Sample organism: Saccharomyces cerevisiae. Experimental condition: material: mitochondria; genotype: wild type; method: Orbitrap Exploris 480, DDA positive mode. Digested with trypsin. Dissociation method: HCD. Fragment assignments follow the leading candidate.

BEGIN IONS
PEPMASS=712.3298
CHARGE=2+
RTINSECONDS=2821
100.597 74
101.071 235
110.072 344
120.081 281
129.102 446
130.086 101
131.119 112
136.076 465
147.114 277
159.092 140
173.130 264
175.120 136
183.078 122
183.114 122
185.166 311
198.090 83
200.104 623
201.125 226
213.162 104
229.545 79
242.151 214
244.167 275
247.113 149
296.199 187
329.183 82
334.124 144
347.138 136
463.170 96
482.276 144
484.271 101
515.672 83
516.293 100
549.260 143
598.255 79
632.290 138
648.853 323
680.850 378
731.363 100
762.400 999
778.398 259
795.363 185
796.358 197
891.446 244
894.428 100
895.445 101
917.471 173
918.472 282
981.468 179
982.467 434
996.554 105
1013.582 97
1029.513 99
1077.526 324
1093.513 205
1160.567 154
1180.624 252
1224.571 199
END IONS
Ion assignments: 762.400 is y6, 200.104 is b2, 136.076 is immonium Y, 1077.526 is y8, 891.446 is y7, 101.071 is immonium Q, 1224.571 is y9, 1160.567 is y9-CH4SO, 247.113 is y2, 549.260 is y4-NH3, 159.092 is immonium W, 347.138 is b3, 183.078 is b2-NH3, 516.293 is int PVYR, 463.170 is int M(+15.99)WE
Shortlist:
1. AQM(+15.99)WEPVYRPM - 98%
Mods: oxidation on M3
Formula: C64H94N16O17S2
Calculated mass: 1422.6424 Da
Explained intensity: 34%
Cleavages seen: 5 of 10
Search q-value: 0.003
Source protein: NAD-dependent malic enzyme, mitochondrial (MAE1, P36013)
Protein positions: 645-655
Observed mass: 1422.645 Da
Order not fixed by the main ion series: A1-Q2, P6-R9, P10-M11